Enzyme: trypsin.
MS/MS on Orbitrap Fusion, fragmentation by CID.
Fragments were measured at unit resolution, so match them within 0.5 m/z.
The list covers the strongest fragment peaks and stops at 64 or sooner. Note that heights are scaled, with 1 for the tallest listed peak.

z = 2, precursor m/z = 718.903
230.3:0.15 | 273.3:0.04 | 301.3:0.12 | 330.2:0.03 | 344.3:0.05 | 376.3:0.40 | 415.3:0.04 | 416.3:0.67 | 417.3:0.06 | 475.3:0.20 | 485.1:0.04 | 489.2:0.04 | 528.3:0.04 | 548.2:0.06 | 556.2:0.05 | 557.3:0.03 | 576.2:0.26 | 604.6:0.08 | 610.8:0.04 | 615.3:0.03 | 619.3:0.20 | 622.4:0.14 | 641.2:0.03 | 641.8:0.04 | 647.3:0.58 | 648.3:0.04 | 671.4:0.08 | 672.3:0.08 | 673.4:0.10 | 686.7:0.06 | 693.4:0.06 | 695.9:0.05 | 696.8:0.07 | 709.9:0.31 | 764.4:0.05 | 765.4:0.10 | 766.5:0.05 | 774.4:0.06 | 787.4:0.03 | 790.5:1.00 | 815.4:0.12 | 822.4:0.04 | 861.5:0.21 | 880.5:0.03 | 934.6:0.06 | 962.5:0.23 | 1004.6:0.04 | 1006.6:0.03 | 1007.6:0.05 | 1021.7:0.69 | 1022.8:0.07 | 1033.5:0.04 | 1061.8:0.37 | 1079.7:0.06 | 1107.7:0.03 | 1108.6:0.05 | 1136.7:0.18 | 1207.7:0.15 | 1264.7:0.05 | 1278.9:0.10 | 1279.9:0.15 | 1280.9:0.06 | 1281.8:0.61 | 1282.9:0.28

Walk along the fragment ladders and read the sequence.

The precursor appears at m/z 718.903 with charge 2+; its neutral mass is 1435.791 Da.

y ladder, starting at 19.018 for water plus a proton, read from the C-terminus:
y1 376.3: +357.3 = K(+229.16)
y2 475.3: +99.0 = V
y3 622.4: +147.1 = F
y4 693.4: +71.0 = A
y5 790.5: +97.1 = P
y6 861.5: +71.0 = A
y7 1021.7: +160.2 = C(+57.02)
y8 1136.7: +115.0 = D
What remains between the final y ion and the whole peptide (MH+)? 300.1 = A with the terminal +229.16

Reading the b ions from the N-terminus, with a proton (1.007) as the start:
b1 301.3: +300.3 = A with the terminal +229.16
b2 416.3: +115.0 = D
b3 576.2: +159.9 = C(+57.02)
b4 647.3: +71.1 = A
b6 815.4: +168.1 = tentatively A + P, order unknown
b7 962.5: +147.1 = F
From the last b ion to the whole peptide (MH+ - H2O): 456.3 = tentatively K(+229.16) + V, order unknown

Result: (+229.16)-ADC(+57.02)APAFVK(+229.16), 1435.790 Da (calculated).

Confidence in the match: 99%
Assigned peaks:
273.3 → a1
301.3 → b1
376.3 → y1
416.3 → b2
417.3 → b2 13C
475.3 → y2
548.2 → a3
576.2 → b3
619.3 → a4
622.4 → y3
647.3 → b4
648.3 → b4 13C
693.4 → y4
709.9 → precursor-H2O(2+)
787.4 → a6
790.5 → y5
815.4 → b6
861.5 → y6
934.6 → a7
962.5 → b7
1004.6 → y7-NH3
1021.7 → y7
1022.8 → y7 13C
1033.5 → a8
1136.7 → y8